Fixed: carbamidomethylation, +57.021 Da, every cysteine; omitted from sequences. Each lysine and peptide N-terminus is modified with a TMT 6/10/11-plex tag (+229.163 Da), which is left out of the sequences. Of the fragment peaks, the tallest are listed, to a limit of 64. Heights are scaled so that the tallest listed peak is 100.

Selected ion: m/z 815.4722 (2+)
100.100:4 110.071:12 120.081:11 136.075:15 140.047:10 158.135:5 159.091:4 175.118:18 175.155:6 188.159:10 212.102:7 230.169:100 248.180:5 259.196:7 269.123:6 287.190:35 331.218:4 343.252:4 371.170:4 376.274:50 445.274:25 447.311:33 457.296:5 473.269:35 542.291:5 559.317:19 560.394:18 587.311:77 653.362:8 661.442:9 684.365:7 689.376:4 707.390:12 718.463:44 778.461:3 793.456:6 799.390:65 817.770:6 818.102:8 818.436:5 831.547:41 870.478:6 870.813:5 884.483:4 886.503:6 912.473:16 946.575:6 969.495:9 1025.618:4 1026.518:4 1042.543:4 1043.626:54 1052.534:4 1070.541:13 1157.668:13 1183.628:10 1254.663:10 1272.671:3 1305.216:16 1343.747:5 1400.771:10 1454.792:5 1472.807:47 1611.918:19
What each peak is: y1 = 376.274; y2 = 447.311; y3 = 560.394; y4 = 661.442; y5 = 718.463; y6 = 831.547; y7 = 946.575; y8 = 1043.626; y9 = 1157.668; y10 = 1343.747; b1 = 287.190; b2 = 473.269; b3 = 587.311; b4 = 684.365; b5 = 799.390; b6 = 912.473; b7 = 969.495; b8 = 1070.541; b9 = 1183.628; b10 = 1254.663; y8-H2O = 1025.618; b8-H2O = 1052.534; a1 = 259.196; a2 = 445.274; a3 = 559.317; a6 = 884.483; a8 = 1042.543; internal NP = 212.102; imm(W) = 159.091; intact tag = 230.169
Candidates, best first:
  GWNPDIGTLAK (99%)
Molecular formula: C69[13C]8H122N16[15N]2O20 | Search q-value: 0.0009 | Specificity: one end was not made by the enzyme

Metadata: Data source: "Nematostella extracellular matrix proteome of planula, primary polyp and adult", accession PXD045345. The material is from Nematostella vectensis. Conditions of this sample: material: decellularized mesoglea (extracellular matrix). For digestion, trypsin was used. Instrument used: Q Exactive.